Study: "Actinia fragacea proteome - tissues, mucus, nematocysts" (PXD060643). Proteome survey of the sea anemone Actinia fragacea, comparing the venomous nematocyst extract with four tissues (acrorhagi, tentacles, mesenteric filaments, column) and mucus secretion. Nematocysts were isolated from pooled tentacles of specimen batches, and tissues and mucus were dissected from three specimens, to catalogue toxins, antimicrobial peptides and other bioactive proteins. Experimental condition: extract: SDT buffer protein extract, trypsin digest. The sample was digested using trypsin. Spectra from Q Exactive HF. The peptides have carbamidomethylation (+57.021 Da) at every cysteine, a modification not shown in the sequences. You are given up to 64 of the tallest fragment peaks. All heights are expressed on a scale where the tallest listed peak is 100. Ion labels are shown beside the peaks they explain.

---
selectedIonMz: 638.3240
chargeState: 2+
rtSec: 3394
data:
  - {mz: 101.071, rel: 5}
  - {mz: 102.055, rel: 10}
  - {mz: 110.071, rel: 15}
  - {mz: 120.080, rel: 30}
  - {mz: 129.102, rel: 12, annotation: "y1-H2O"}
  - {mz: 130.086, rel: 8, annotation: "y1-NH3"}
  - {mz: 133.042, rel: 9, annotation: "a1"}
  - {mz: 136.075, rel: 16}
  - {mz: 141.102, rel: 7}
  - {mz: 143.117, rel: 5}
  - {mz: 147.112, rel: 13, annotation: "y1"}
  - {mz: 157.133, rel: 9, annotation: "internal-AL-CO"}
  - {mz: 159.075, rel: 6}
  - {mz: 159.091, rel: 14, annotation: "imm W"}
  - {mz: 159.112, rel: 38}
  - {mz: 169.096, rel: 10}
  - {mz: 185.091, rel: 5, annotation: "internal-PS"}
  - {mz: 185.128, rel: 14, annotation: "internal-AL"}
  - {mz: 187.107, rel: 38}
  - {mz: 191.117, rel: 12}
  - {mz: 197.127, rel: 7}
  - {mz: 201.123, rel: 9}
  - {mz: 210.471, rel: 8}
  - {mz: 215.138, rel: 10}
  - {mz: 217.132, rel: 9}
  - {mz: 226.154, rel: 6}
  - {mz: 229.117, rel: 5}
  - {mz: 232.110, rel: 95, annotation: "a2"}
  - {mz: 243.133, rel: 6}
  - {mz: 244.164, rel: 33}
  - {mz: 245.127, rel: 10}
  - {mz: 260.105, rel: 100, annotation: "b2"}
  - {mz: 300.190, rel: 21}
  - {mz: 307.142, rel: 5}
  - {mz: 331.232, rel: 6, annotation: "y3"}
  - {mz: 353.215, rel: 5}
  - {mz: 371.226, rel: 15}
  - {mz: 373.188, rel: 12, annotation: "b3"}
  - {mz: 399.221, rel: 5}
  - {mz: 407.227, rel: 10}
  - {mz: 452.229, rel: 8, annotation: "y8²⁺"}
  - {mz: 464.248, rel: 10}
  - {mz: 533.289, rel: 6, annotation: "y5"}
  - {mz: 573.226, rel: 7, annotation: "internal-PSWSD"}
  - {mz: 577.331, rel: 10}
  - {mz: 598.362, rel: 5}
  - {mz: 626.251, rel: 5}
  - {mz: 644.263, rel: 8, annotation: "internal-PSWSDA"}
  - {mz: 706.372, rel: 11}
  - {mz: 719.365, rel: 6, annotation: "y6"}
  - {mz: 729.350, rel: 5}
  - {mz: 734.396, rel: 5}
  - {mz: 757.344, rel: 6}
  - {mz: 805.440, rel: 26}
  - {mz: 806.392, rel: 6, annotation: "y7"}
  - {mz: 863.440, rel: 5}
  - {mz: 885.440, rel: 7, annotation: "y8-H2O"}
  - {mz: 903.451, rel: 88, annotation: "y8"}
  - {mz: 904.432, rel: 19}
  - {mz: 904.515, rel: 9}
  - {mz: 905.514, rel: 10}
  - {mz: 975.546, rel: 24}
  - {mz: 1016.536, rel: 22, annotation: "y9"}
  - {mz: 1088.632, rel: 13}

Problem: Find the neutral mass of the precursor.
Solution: With 1.00728 as the proton mass, (m/z − 1.00728) × 2 = 1274.633 Da.

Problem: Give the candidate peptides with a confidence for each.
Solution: CVIPSWSDALK - high, 99%